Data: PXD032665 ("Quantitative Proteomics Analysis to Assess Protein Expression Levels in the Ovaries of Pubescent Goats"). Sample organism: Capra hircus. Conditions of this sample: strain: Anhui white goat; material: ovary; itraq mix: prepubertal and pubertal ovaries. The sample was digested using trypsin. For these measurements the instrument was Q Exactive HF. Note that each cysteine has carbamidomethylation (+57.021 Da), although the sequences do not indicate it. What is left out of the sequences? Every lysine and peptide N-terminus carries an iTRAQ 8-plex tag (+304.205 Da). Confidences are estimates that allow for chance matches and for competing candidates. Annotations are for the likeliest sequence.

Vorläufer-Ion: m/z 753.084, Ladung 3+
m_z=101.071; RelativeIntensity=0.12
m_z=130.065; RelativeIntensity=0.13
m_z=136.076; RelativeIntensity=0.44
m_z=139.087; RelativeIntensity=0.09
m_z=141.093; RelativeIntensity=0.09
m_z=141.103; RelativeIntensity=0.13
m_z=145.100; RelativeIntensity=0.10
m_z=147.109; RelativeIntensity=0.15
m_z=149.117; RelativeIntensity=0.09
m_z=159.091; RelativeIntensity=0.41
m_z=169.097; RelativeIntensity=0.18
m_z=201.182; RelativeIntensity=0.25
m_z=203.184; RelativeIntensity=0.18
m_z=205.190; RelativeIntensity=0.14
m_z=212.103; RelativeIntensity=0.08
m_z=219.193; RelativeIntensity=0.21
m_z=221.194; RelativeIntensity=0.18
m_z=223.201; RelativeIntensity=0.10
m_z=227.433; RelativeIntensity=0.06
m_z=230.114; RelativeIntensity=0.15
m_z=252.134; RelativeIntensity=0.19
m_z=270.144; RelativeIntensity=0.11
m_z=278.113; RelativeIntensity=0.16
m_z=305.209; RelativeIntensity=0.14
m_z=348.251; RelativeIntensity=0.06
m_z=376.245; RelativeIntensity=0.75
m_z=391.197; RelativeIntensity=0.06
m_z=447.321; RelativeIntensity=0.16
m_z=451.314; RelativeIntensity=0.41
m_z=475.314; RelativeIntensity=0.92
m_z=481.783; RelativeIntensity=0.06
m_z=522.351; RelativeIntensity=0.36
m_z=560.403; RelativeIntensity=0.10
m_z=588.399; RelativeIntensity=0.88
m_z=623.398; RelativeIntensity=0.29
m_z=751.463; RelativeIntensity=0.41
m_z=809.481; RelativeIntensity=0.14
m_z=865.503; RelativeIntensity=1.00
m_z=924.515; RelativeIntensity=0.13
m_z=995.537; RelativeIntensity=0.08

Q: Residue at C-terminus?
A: K = lysine.

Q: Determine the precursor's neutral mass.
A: From (m/z − 1.00728) × 3 we get 2256.230 Da.

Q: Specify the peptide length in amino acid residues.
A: The peptide is 15 residues long.

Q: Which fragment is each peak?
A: y1 = 451.314; y2 = 522.351; y3 = 623.398; y4 = 809.481; y6 = 995.537; b1 = 376.245; b2 = 475.314; b3 = 588.399; b4 = 751.463; b5 = 865.503; a1 = 348.251; a2 = 447.321; a3 = 560.403; PA-CO internal = 141.103; PA internal = 169.097; NP internal = 212.103; TQ internal = 230.114; PAT-H2O internal = 252.134; PAT internal = 270.144; YN internal = 278.113; IYN internal = 391.197; imm(Q) = 101.071; imm(Y) = 136.076; imm(W) = 159.091; tag ion = 305.209

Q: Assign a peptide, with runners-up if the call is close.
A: AVIYNPATQADWTAK
Match probability: 0.99

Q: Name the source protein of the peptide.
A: Myosin-10 (MYH10, A0A452F6C9), residues 19 to 33 (shared; other genes: 4).

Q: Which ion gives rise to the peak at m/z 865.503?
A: m/z 865.503 is due to b5, that is, the first 5 residues (AVIYN), charge 1+.